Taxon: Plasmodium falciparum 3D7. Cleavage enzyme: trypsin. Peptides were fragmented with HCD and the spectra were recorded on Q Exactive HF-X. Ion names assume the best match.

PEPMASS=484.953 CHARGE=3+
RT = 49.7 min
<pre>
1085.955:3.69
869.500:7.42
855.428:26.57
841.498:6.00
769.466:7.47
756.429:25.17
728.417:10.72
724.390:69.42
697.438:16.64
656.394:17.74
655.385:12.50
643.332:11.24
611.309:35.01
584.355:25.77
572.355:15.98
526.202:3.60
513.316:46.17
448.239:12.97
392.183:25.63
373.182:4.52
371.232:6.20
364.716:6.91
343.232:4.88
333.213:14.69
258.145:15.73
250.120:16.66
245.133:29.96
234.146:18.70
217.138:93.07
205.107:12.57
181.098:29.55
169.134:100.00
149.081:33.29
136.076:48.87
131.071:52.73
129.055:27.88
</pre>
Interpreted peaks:
mz,ion
513.32,y4
584.36,y5
643.33,b6
697.44,y6
869.50,b8
Best candidate: GFRPQGLIAPIQR
Reliability: fairly confident
PTMs: none
Elemental formula: C66H109N21O16
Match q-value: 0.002
Species: Plasmodium falciparum
Stretches of unproven order: G1-G6, P10-R13